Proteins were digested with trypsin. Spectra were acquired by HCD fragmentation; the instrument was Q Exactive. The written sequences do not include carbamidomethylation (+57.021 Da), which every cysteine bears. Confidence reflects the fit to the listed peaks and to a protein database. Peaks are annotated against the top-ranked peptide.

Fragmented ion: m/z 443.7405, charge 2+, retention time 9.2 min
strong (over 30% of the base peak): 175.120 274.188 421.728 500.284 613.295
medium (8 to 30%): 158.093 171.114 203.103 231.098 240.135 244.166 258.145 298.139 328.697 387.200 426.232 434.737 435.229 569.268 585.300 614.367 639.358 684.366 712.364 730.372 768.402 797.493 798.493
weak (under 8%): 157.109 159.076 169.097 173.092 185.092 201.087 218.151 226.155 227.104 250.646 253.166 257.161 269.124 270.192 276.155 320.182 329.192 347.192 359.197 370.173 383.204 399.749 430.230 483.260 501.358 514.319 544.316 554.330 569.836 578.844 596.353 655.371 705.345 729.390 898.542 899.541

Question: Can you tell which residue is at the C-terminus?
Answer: That is arginine (R).

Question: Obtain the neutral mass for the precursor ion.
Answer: The expression (m/z − 1.00728) × 2 evaluates to 885.466 Da.

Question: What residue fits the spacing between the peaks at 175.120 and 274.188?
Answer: Measured gap 99.068 versus residue mass 99.068: a match to valine (V).

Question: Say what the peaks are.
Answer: y1-H2O = 157.109; y1-NH3 = 158.093; y1 = 175.120; a2 = 203.103; int. PE = 227.104; b2 = 231.098; y4++ = 250.646; y2-NH3 = 257.161; y2 = 274.188; y5-NH3++ = 320.182; y5++ = 328.697; b3-NH3 = 370.173; int. ERP = 383.204; b3 = 387.200; parent-H2O++ = 434.737; parent-NH3++ = 435.229; y4-NH3 = 483.260; y4 = 500.284; a5 = 585.300; b5 = 613.295; y5-NH3 = 639.358; a6 = 684.366; b6 = 712.364; y6-NH3 = 768.402

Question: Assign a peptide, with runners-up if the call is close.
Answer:
1) TERPEVR, probability 0.95

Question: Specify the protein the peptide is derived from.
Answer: 60S ribosomal protein L24-like (LOC104235770, A0A1U7XLQ7, Nicotiana sylvestris), residues 98 to 104; number of other genes with the same peptide: 3.